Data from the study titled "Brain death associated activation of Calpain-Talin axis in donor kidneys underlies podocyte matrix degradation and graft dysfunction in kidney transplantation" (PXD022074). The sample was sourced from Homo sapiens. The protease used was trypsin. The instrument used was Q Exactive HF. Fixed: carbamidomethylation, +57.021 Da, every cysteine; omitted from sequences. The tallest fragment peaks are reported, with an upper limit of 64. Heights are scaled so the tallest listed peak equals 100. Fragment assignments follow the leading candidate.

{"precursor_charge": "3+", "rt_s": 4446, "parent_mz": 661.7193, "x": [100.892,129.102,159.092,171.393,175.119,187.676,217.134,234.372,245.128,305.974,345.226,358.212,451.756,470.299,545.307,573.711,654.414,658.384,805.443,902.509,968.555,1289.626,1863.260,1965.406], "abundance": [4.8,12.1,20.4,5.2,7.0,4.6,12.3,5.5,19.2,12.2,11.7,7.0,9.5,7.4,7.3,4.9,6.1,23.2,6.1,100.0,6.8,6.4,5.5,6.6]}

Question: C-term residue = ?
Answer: That is arginine (R).

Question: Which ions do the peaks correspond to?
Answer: 159.092 imm W; 175.119 y_1; 217.134 internal PF-CO; 245.128 internal PF; 345.226 y_3; 358.212 internal IPF; 451.756 y_8²⁺; 470.299 b_4; 545.307 y_5; 654.414 b_6; 658.384 y_6; 805.443 y_7; 902.509 y_8; 968.555 b_8

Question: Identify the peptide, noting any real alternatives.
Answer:
1) LKDLIAWQIPFLAEGIR (prob. 99%)

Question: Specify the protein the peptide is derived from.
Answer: Dedicator of cytokinesis protein 1 (DOCK1, Q14185), residues 1564 to 1580.